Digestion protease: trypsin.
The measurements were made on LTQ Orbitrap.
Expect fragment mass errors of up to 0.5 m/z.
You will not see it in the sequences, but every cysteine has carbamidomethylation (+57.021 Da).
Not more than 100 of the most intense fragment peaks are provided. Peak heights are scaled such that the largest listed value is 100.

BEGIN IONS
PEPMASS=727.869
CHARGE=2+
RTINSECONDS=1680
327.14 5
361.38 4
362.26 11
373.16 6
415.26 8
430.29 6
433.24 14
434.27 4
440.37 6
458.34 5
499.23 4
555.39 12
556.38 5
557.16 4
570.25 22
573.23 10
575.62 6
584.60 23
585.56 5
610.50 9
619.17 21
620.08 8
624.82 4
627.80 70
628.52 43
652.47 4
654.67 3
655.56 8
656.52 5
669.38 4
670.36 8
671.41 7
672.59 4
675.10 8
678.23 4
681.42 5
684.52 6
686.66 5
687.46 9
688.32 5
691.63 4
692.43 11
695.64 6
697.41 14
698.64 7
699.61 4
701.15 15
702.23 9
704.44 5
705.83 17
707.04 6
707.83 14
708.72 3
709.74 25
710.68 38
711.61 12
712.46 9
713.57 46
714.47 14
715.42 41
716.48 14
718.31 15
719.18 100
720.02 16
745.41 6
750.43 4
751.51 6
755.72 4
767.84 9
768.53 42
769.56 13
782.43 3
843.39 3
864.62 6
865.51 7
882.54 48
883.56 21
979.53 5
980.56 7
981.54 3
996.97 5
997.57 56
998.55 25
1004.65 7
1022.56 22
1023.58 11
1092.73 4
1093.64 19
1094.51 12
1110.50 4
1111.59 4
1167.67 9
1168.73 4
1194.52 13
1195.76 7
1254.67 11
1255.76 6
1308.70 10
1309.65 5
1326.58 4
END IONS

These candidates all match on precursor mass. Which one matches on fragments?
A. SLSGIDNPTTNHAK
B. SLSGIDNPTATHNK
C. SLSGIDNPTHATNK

C, sequence SLSGIDNPTHATNK.

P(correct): 99%
Assigned peaks:
m/z 362.26: y3
m/z 415.26: y4-H2O
m/z 430.29: a5
m/z 433.24: y4
m/z 434.27: y4 13C
m/z 440.37: b5-H2O
m/z 458.34: b5
m/z 555.39: b6-H2O
m/z 556.38: b6-H2O 13C
m/z 570.25: y5
m/z 573.23: b6
m/z 584.60: y11²⁺
m/z 627.80: y12²⁺
m/z 669.38: b7-H2O
m/z 670.36: b7-NH3
m/z 671.41: y6
m/z 684.52: y13²⁺
m/z 687.46: b7
m/z 688.32: b7 13C
m/z 719.18: prec-H2O²⁺
m/z 750.43: y7-H2O
m/z 751.51: y7-NH3
m/z 768.53: y7
m/z 769.56: y7 13C
m/z 865.51: y8-NH3
m/z 882.54: y8
m/z 883.56: y8 13C
m/z 979.53: y9-H2O
m/z 980.56: y9-NH3
m/z 981.54: y9-NH3 13C
m/z 997.57: y9
m/z 998.55: y9 13C
m/z 1004.65: b10-H2O
m/z 1022.56: b10
m/z 1023.58: b10 13C
m/z 1093.64: b11
m/z 1094.51: b11 13C
m/z 1167.67: y11
m/z 1168.73: y11 13C
m/z 1194.52: b12
m/z 1254.67: y12
m/z 1255.76: y12 13C
m/z 1308.70: b13
m/z 1309.65: b13 13C